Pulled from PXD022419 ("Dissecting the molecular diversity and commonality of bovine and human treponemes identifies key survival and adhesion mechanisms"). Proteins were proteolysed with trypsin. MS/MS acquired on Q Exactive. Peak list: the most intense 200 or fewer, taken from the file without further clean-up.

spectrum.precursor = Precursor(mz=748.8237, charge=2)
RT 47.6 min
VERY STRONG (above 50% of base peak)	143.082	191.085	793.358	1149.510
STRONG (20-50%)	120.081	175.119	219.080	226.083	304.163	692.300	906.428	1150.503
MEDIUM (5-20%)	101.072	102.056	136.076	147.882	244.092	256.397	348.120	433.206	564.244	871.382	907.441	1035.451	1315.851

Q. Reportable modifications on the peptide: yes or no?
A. No modification to report.

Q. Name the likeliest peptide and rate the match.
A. SMENELTQMEER
Est. probability: 99%
Other possibilities: -

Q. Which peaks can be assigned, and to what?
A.
101.07,immonium Q
102.06,immonium E
175.12,y1
191.09,a2
219.08,b2
226.08,internal EN-H2O
244.09,internal EN
304.16,y2
348.12,b3
433.21,y3
564.24,y4
692.30,y5
793.36,y6
906.43,y7
1149.51,y9